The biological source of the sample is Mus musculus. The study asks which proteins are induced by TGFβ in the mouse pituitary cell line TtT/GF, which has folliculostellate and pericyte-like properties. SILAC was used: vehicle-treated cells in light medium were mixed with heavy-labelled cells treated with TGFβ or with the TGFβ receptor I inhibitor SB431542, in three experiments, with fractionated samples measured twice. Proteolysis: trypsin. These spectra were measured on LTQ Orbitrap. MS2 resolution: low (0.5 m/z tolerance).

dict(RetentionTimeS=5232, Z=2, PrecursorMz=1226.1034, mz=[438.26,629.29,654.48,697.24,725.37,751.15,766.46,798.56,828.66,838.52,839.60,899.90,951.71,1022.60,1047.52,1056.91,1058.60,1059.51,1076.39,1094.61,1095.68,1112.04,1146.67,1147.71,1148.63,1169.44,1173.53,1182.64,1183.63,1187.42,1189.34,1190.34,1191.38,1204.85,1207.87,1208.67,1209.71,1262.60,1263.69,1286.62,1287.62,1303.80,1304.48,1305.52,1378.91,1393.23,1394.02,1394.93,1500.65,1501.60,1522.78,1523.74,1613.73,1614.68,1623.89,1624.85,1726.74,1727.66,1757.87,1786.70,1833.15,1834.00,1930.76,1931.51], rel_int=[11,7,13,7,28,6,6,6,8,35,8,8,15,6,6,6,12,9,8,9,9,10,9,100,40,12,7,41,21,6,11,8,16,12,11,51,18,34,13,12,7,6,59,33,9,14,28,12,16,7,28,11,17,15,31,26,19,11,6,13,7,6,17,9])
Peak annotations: 438.26 = y4; 654.48 = y6; 725.37 = y7; 838.52 = y8; 951.71 = y9; 1147.71 = y11; 1262.60 = y12; 697.24 = y13++; 1522.78 = y14; 1623.89 = y15; 1786.70 = y16; 1930.76 = y18; 1047.52 = y19++; 1169.44 = y21++; 1058.60 = b9; 1189.34 = b10; 1304.48 = b11; 1500.65 = b13; 1613.73 = b14; 1726.74 = b15; 1112.04 = y20-H2O++; 1286.62 = b11-H2O; 839.60 = y8 13C; 1059.51 = b9 13C; 1148.63 = y11 13C; 1190.34 = b10 13C; 1263.69 = y12 13C; 1287.62 = b11-H2O 13C; 1305.52 = b11 13C; 1501.60 = b13 13C; 1523.74 = y14 13C; 1614.68 = b14 13C; 1624.85 = y15 13C; 1727.66 = b15 13C
Leading candidate: IPFYGSYTEMDPVIIASEGVEK(+6) (secure)
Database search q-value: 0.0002
Order not shown by the fragments: P2-F3, G5-S6, P12-V13, S17-E18, G19-K22